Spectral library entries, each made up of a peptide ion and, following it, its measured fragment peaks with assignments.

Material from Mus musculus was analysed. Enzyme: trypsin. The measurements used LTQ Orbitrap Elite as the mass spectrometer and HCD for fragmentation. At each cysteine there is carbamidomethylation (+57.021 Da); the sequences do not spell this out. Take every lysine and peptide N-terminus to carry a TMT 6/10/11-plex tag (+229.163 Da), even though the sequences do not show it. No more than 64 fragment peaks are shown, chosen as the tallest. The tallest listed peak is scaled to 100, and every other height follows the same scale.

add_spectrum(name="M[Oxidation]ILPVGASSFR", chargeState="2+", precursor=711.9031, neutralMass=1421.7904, peaks={120.081: (14, "imm F"), 158.093: (11, "y1-NH3"), 169.134: 9, 175.119: (32, "y1"), 175.156: 6, 178.203: 6, 178.223: 7, 188.160: 8, 197.129: 6, 207.113: 9, 230.170: (92, "intact tag"), 248.181: 13, 254.150: (12, "int PVG"), 285.213: 20, 305.162: (14, "y2-NH3"), 313.208: 46, 318.717: 10, 322.188: (7, "y2"), 325.187: (10, "int PVGA"), 372.281: 51, 376.276: 15, 377.206: (18, "b1"), 398.297: 20, 409.221: (6, "y3"), 412.219: (5, "int PVGAS"), 426.292: (48, "b2-CH4SO"), 477.326: 6, 490.290: (11, "b2"), 511.383: 12, 517.302: 6, 534.345: 16, 539.376: (54, "b3-CH4SO"), 556.370: 7, 603.375: (14, "b3"), 607.285: (5, "y6-NH3"), 624.309: (10, "y6"), 633.416: 7, 645.360: 6, 651.871: 15, 658.880: 5, 670.896: 5, 679.904: (100, "parent-CH4SO++"), 704.392: 7, 723.381: (5, "y7"), 735.491: 8, 759.404: 18, 792.519: (12, "b6-CH4SO"), 802.419: (9, "y8-H2O"), 803.405: (16, "y8-NH3"), 818.412: 10, 820.432: (70, "y8"), 863.559: (6, "b7-CH4SO"), 872.494: 7, 874.443: 53, 929.507: 9, 933.519: (30, "y9"), 1000.548: 6, 1029.577: (5, "y10-NH3"), 1046.599: (25, "y10"), 1129.637: 21, 1184.654: 8, 1186.662: 6, 1201.677: 57, 1204.682: 27})
Confidence in the match: 0.99

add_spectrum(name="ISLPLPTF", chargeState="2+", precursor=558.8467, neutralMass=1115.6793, peaks={115.086: 4, 120.081: (16, "imm F"), 143.081: 5, 157.133: 6, 159.076: 3, 166.087: (8, "y1"), 171.113: 32, 178.205: 10, 178.225: 7, 181.097: 3, 183.149: 4, 185.129: 5, 199.108: 29, 201.124: 7, 211.144: 2, 217.118: 3, 230.171: (46, "intact tag"), 231.113: 3, 258.110: 8, 267.135: (22, "y2"), 277.120: 8, 315.259: (13, "a1"), 320.715: 3, 328.712: 5, 331.218: 5, 343.254: (19, "b1"), 346.175: (3, "y3-H2O"), 359.213: 18, 364.186: (12, "y3"), 364.234: 3, 376.221: 2, 376.276: 34, 402.290: (4, "a2"), 412.278: (7, "b2-H2O"), 430.286: (55, "b2"), 444.300: 6, 458.279: 3, 463.308: 64, 472.297: 26, 497.363: 4, 513.359: 4, 515.376: (24, "a3"), 525.361: (18, "b3-H2O"), 543.371: (100, "b3"), 571.364: 3, 576.391: 15, 585.380: 38, 596.435: 4, 628.414: 3, 630.366: 4, 640.426: (26, "b4"), 656.419: 69, 691.424: 12, 699.456: 6, 700.468: 3, 725.514: (22, "a5"), 727.456: 74, 753.507: (30, "b5"), 762.455: 7, 799.476: 6, 833.493: 3, 834.485: 3, 840.537: 7, 841.541: 8})
Confidence in the match: 0.99